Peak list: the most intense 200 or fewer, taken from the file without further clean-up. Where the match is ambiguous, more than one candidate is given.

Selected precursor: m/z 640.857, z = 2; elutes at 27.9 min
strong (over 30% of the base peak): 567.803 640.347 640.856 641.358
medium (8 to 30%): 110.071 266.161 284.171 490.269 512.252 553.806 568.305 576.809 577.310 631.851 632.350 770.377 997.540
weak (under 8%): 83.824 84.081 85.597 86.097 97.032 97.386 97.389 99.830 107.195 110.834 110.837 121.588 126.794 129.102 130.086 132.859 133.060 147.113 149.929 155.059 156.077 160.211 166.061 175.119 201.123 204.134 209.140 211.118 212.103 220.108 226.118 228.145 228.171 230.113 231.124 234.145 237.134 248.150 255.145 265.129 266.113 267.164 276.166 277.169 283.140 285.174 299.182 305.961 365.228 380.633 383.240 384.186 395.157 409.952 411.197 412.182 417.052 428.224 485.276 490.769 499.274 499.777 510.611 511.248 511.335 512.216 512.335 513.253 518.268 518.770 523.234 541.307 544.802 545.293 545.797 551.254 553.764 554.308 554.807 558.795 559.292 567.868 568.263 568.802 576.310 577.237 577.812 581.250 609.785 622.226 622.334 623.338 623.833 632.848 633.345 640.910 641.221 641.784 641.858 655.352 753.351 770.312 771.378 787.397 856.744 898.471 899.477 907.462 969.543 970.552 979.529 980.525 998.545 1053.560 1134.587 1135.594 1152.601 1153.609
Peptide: ARAELNDKVHK
Reliability: 99%
Elemental formula: C54H93N19O17 | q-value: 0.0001 | Source protein: Myosin-11 (MYH11, P35749) | Taxon: Homo sapiens
Fragment matches:
  84.08 imm K-NH3
  86.10 imm L/I
  110.07 imm H
  129.10 y1-H2O
  130.09 y1-NH3
  147.11 y1
  209.14 int VH-CO
  211.12 b2-NH3
  228.15 b2
  228.17 int KV
  237.13 int VH
  266.16 y2-H2O
  267.16 y2-H2O+i
  284.17 y2
  285.17 y2+i
  299.18 b3
  365.23 y3-H2O
  383.24 y3
  411.20 b4-NH3
  428.22 b4
  490.27 b9-H2O^2
  490.77 b9-H2O^2+i
  499.27 b9^2
  499.78 b9^2+i
  511.34 y4
  512.34 y4+i
  541.31 b5
  558.80 b10-H2O^2
  559.29 b10-NH3^2
  567.80 b10^2
  568.31 b10^2+i
  568.80 b10^2+2i
  631.85 p-H2O^2
  632.35 p-H2O^2+i
  632.85 p-H2O^2+2i
  633.35 p-H2O^2+3i
  640.86 p^2
  641.36 p^2+i
  641.86 p^2+2i
  655.35 b6
  753.35 b7-NH3
  770.38 b7
  771.38 b7+i
  898.47 b8
  899.48 b8+i
  969.54 a9
  970.55 a9+i
  979.53 b9-H2O
  980.53 b9-H2O+i
  997.54 b9
  998.55 b9+i
  1053.56 y9

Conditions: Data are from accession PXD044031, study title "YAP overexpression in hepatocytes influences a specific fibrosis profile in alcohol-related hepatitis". Source organism: Homo sapiens. Sample details: material: liver tissue; extract: insoluble fraction (RIPA pellet re-extraction). Proteins were proteolysed with trypsin. How were the spectra acquired? On Q Exactive Plus, using HCD.